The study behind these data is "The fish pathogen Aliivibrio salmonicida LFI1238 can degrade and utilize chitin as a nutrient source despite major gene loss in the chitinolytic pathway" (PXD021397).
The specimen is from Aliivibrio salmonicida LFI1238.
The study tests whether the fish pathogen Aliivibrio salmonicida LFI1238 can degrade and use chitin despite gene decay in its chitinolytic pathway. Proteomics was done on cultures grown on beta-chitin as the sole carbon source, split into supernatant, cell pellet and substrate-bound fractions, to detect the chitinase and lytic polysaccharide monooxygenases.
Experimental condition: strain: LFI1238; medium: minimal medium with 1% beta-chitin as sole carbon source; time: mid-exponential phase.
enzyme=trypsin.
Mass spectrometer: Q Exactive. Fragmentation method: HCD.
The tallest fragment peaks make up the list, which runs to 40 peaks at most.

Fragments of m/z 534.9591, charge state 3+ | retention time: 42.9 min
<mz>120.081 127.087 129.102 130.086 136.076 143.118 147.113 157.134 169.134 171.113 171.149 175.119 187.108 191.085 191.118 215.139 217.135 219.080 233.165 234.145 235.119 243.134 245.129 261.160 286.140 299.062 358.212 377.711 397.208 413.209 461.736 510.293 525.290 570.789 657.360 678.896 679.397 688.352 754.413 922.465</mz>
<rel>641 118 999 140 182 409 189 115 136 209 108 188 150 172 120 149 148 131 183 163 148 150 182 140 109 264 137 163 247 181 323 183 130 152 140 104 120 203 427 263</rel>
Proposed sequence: M(+15.99)ALELFKPFIYSK - near certain, 99%
Calculated mass: 1601.8527 Da
Mass error: +1.7 ppm
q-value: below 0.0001
Neutral mass: 1601.855 Da
Order not shown by the fragments: M1-A2, L3-K7
Peak annotations: 120.081 -> imm F | 129.102 -> y1-H2O+ | 130.086 -> y1-NH3+ | 136.076 -> imm Y | 147.113 -> y1+ | 191.085 -> a2+ | 219.080 -> b2+ | 234.145 -> y2+ | 358.212 -> int(PFI) | 377.711 -> y6++ | 397.208 -> y3+ | 510.293 -> y4+ | 657.360 -> y5+ | 754.413 -> y6+